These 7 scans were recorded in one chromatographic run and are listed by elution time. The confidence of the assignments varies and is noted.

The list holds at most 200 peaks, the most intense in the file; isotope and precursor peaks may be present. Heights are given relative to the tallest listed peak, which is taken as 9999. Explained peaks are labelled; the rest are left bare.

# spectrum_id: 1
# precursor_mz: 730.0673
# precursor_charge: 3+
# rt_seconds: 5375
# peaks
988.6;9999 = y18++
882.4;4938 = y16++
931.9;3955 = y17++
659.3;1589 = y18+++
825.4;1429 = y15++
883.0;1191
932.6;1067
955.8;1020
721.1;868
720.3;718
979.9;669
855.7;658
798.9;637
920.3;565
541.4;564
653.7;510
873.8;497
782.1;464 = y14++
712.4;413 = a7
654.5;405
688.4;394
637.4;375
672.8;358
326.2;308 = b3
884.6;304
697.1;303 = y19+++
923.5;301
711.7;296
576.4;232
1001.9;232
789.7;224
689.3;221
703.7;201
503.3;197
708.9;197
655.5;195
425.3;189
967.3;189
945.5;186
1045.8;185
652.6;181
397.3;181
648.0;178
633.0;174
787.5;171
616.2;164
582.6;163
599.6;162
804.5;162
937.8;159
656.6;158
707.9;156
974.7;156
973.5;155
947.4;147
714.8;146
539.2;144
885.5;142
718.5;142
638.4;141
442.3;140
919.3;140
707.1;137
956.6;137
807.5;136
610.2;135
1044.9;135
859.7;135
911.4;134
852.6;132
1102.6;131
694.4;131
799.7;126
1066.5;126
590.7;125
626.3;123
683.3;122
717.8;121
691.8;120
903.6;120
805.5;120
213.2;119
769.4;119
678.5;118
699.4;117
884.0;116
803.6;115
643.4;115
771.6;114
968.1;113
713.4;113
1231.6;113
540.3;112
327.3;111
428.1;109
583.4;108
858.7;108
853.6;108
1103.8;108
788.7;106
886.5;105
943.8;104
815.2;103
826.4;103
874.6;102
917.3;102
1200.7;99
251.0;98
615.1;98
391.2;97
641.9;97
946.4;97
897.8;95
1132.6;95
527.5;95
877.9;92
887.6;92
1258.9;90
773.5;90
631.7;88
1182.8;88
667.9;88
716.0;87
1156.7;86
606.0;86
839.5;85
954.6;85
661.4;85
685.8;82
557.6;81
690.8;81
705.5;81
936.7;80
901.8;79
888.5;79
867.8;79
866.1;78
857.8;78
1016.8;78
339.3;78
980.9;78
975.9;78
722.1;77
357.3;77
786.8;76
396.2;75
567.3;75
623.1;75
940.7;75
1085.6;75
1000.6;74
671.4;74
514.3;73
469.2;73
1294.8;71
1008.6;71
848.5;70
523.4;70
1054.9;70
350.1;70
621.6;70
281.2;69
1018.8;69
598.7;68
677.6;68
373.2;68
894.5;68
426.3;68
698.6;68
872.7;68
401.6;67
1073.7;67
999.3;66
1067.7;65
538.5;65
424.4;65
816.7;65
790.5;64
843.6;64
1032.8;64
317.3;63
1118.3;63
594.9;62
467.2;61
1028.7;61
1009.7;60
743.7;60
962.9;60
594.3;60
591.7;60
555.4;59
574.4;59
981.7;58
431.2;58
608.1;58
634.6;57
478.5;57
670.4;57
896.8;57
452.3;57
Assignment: VILVNSNPATIMTDK(+8.01)EIADK(+8.01)
Conf.: 90%
Also possible: n/a
Protein: Carbamoyl phosphate synthase large chain (carB, A6QGA4)
Protein positions: 44-63
Protein's organism: Staphylococcus aureus

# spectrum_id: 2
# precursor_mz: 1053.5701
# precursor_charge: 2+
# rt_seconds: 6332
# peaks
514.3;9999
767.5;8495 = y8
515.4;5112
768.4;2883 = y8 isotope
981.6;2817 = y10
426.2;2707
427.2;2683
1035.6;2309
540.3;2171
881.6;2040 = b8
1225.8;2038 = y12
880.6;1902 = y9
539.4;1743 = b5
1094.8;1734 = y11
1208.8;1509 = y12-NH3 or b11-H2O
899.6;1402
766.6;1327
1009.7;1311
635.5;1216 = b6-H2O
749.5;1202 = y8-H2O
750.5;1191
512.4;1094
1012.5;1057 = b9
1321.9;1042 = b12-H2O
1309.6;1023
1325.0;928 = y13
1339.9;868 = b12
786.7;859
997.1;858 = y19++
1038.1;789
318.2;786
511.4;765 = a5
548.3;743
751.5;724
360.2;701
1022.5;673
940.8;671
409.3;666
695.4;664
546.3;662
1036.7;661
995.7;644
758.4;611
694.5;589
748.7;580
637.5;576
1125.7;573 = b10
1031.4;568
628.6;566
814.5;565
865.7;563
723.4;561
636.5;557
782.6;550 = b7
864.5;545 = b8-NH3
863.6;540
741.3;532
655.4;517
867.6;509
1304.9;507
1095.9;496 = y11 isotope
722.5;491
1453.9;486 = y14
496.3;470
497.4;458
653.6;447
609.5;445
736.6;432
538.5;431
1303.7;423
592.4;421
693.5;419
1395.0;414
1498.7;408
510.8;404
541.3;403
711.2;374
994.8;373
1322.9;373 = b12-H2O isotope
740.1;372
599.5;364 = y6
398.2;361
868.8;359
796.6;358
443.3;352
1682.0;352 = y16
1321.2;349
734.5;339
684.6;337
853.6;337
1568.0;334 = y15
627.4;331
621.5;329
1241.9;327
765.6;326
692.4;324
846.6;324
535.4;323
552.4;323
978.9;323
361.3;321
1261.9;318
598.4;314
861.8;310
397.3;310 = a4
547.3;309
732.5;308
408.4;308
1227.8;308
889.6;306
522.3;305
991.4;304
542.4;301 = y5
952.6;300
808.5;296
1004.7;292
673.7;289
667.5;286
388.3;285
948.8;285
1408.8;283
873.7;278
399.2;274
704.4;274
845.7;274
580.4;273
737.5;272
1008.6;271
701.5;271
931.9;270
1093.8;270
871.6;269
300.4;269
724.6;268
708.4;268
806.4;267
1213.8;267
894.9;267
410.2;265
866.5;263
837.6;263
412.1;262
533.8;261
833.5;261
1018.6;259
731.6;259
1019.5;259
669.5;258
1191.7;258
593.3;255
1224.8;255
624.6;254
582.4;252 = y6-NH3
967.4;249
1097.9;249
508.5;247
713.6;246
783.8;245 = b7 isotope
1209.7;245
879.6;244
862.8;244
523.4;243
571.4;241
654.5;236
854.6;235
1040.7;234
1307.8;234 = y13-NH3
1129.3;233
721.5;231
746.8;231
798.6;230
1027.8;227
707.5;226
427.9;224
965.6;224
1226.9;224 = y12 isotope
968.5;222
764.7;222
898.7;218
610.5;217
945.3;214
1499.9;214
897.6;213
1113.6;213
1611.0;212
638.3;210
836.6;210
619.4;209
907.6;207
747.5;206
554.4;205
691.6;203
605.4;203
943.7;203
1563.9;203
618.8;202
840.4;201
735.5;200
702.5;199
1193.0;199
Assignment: IPTLNNEVMLTIPAGTQTGK(+8.01)
Conf.: 99%
Also possible: n/a
Protein: Chaperone protein DnaJ (dnaJ, A6QHC2)
Protein positions: 291-310
Protein's organism: Staphylococcus aureus

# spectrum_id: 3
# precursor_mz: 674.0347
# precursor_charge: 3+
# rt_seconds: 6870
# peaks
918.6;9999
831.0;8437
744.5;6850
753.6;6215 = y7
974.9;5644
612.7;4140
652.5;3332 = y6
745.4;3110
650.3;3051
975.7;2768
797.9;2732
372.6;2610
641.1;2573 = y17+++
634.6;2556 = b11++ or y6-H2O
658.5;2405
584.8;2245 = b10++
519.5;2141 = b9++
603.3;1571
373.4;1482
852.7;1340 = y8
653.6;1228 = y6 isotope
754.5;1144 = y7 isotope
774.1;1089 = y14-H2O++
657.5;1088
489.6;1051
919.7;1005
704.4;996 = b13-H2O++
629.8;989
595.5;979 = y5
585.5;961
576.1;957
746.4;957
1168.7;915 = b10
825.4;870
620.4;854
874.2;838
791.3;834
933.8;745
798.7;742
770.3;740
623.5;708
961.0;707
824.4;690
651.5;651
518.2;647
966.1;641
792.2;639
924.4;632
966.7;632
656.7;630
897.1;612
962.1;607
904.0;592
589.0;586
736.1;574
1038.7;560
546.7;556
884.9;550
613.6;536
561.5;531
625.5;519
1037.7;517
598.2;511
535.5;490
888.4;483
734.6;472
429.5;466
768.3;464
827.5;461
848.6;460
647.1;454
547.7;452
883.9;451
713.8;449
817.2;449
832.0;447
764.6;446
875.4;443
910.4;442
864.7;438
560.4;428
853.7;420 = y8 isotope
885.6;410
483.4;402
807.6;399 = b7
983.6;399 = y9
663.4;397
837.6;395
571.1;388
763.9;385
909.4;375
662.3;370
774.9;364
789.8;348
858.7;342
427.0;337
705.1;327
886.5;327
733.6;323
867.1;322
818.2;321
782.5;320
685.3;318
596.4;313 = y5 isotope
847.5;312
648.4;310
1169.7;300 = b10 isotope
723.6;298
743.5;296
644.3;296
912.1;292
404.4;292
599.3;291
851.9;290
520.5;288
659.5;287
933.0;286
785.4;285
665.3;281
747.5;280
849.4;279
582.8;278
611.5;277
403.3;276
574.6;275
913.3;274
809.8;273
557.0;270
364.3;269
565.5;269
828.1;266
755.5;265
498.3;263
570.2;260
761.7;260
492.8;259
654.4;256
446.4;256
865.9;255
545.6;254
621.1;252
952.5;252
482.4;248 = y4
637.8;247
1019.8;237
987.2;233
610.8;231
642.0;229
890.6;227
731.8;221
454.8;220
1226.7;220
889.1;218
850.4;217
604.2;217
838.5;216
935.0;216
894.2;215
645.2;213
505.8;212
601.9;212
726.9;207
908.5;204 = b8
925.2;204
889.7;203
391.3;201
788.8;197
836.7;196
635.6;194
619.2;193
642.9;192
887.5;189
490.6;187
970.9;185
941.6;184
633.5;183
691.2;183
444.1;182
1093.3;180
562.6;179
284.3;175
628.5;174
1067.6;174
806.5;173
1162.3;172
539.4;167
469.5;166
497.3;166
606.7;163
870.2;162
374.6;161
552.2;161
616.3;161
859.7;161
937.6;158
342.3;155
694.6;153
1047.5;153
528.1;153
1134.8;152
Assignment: VQVEHTITEMVTGIDIVK(+8.01)
Conf.: 99%
Also possible: n/a
Protein: Pyruvate carboxylase (pycA, A0A0H3JRU9)
Protein positions: 295-312
Protein's organism: Staphylococcus aureus

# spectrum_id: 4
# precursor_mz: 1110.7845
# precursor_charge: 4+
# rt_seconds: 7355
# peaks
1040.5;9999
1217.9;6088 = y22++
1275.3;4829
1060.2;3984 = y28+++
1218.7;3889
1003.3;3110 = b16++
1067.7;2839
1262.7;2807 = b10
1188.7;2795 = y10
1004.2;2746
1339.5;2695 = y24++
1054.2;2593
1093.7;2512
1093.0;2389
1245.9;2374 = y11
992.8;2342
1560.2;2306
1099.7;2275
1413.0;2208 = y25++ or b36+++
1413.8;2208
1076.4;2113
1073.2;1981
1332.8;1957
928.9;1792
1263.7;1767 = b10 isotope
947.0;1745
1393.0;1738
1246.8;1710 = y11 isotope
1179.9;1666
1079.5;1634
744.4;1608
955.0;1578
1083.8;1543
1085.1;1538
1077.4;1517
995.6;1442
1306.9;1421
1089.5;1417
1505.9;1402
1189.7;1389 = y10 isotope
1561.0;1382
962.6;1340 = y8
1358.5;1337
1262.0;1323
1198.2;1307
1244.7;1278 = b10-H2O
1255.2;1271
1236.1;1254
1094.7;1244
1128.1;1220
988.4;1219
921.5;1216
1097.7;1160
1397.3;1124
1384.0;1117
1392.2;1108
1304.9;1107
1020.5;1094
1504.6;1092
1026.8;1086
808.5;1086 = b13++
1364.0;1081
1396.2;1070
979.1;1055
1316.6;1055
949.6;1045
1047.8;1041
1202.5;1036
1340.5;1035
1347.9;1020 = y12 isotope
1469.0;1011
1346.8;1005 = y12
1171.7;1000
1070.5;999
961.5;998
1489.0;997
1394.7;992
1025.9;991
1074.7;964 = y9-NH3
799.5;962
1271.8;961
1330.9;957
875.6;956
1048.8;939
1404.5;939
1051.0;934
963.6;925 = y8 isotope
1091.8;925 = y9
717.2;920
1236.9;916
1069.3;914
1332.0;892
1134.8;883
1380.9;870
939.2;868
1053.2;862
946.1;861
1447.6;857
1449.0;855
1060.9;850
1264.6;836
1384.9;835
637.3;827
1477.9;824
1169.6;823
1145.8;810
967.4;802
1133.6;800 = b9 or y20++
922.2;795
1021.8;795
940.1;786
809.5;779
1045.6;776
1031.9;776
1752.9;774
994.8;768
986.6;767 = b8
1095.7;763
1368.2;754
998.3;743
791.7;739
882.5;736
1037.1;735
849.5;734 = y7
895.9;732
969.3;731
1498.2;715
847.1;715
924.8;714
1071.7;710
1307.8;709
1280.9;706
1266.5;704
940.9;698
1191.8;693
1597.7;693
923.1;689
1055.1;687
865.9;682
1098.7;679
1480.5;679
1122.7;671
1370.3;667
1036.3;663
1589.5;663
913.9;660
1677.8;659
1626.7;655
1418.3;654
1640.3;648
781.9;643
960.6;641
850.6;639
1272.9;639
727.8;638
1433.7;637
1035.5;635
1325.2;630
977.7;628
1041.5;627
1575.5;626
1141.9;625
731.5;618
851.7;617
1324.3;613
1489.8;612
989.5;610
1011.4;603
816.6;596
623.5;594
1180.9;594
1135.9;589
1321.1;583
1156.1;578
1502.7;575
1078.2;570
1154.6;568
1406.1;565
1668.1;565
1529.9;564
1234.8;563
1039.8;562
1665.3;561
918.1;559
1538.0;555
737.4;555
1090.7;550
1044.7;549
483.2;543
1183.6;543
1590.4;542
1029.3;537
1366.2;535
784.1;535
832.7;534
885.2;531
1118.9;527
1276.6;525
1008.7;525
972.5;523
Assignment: ELKEEHGYFEPQQFENPANPEVHELTTGPELLQQFEGK as its M+1 isotope
Conf.: 80%
Also possible: other, probability 20%

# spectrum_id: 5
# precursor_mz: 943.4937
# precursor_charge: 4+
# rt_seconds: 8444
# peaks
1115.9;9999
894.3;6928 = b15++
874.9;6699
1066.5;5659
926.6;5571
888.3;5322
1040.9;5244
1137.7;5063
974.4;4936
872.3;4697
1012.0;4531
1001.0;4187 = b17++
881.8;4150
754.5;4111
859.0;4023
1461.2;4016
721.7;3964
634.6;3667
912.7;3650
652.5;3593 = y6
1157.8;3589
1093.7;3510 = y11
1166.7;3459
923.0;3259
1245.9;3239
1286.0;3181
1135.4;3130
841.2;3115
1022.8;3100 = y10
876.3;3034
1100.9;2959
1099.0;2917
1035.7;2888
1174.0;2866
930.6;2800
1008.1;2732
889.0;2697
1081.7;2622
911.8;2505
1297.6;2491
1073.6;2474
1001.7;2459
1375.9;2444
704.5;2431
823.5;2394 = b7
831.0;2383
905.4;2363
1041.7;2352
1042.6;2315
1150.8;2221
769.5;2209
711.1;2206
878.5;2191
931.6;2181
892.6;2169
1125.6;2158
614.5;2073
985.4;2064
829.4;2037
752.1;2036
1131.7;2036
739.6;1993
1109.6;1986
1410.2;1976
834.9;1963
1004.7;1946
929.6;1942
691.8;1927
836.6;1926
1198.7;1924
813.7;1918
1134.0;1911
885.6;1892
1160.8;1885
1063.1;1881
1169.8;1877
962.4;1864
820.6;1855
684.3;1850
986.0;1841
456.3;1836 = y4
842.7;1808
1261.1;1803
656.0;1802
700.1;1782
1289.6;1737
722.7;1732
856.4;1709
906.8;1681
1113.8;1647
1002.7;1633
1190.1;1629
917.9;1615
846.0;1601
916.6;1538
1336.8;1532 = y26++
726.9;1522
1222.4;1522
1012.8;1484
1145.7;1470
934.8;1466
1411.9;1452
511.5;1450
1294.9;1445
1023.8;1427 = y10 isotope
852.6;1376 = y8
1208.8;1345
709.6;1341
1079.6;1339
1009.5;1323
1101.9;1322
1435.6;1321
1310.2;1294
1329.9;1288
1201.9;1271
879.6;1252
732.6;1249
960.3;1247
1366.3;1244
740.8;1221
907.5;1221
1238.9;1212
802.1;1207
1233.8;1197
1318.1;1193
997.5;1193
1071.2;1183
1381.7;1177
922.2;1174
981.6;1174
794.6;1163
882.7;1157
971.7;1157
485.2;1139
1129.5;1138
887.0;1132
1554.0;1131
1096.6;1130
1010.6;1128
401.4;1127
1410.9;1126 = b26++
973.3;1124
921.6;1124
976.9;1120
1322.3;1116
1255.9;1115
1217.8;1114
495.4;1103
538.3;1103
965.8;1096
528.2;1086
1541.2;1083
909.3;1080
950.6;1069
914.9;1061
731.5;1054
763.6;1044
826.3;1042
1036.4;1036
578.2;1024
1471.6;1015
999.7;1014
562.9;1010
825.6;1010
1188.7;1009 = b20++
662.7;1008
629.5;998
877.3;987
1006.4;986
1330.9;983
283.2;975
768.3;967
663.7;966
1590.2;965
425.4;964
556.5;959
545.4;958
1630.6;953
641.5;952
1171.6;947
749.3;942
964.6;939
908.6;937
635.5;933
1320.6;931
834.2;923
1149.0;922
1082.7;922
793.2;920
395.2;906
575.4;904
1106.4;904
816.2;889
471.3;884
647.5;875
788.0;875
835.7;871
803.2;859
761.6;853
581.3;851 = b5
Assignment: R(+10.01)VSIDELFESYDK(+8.01)GELTEVFGSGTAAVISPVGTLR(+10.01)
Conf.: 80%
Also possible: other, probability 20%

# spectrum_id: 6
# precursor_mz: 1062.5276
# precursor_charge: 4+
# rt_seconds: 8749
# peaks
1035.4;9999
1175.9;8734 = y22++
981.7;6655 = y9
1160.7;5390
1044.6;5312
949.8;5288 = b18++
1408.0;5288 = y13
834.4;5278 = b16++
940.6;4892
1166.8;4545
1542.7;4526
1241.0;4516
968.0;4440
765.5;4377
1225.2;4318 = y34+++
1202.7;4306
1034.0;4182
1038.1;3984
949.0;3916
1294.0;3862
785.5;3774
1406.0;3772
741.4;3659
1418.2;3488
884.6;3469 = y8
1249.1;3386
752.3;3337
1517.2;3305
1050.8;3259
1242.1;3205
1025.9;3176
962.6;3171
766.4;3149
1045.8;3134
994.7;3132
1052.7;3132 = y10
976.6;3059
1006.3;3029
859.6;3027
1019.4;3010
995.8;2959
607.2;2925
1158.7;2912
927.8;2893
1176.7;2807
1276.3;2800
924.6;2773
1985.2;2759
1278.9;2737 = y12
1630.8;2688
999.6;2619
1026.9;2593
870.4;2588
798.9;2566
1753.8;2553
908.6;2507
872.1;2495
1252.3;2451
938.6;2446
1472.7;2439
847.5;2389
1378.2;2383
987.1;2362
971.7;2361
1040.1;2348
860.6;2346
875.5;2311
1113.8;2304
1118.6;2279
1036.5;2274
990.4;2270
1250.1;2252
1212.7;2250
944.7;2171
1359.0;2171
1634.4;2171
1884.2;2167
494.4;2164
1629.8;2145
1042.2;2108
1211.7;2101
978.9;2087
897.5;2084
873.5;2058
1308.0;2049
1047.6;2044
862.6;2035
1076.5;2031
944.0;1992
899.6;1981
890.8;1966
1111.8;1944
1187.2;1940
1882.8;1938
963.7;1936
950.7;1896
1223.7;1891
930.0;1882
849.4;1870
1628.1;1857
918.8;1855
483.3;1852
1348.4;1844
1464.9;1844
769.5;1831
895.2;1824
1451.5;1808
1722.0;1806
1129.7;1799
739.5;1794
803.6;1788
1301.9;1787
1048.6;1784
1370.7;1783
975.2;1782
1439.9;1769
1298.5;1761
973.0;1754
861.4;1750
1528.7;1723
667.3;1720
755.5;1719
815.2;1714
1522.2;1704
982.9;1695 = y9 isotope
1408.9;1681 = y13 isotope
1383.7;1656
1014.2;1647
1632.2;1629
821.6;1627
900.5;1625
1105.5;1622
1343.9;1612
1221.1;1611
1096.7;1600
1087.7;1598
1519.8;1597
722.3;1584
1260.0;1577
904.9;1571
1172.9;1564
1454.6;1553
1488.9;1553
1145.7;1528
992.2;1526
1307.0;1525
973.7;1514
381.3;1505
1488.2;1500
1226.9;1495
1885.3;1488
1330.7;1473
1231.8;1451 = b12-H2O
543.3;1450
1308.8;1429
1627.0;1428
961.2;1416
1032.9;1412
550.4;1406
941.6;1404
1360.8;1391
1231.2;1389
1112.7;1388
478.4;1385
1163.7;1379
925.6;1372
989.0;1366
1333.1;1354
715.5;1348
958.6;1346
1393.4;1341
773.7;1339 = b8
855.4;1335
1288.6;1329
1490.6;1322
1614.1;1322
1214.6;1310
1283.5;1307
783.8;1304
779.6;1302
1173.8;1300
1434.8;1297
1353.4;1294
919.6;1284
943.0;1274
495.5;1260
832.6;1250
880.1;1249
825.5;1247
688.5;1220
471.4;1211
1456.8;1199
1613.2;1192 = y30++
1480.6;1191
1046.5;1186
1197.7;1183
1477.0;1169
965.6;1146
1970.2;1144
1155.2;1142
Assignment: TTDVTGVVHLPEGTEMVMPGDNVEMTVELIAPIAIEDGTR(+10.01)
Conf.: 70%
Also possible: other, probability 30%

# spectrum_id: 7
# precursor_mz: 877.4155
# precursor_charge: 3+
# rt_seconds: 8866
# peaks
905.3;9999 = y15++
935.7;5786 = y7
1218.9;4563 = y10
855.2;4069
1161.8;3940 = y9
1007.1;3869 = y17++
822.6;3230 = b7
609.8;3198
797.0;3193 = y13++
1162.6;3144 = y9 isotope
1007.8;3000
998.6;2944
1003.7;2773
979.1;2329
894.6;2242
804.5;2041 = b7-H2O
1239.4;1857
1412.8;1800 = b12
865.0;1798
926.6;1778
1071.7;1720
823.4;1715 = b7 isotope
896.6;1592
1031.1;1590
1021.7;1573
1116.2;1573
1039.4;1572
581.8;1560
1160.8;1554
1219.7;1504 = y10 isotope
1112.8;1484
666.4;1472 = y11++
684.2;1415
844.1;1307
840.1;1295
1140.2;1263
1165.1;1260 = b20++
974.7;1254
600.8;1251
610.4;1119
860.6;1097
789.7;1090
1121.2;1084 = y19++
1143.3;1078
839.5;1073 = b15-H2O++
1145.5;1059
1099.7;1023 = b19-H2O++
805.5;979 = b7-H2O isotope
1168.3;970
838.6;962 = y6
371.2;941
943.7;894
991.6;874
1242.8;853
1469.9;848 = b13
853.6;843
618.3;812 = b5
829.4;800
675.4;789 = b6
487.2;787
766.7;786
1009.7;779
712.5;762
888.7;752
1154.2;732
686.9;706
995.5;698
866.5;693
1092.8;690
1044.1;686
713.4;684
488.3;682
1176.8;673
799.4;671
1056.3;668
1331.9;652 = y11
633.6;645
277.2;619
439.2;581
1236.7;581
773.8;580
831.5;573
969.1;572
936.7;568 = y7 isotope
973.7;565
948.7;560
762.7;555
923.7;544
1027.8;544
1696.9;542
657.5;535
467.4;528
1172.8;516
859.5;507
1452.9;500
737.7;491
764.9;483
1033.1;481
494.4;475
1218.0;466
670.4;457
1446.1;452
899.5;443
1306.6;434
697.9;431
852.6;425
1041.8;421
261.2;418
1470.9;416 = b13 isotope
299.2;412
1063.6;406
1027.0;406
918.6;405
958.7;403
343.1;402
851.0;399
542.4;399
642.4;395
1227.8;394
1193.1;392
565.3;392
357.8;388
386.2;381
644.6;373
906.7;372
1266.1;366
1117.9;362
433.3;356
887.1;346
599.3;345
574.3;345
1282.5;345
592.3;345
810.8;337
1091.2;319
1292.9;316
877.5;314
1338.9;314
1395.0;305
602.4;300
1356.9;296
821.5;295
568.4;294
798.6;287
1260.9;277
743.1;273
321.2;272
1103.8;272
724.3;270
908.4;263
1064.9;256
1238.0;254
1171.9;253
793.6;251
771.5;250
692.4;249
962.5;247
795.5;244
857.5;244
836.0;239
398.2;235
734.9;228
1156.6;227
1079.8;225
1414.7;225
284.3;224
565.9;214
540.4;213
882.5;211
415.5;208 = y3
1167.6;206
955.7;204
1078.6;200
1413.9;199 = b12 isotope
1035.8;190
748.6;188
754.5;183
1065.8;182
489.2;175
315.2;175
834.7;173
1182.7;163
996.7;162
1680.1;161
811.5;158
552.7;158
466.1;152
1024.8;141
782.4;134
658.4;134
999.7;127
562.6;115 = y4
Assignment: EMEDLGFTDFNLGPEPEFFLFK(+8.01)
Conf.: 99%
Also possible: n/a

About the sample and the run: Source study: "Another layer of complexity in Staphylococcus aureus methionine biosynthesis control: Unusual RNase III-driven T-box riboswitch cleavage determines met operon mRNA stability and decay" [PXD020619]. The sample analysed here came from Staphylococcus aureus subsp. aureus str. Newman. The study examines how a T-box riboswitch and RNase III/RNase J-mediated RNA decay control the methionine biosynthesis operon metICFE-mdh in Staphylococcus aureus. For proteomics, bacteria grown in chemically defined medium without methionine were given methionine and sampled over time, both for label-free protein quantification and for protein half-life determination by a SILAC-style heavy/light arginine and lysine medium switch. Proteins were subjected to digestion with trypsin. Precursor fragmentation: CID. MS2 resolution: low (0.5 m/z tolerance).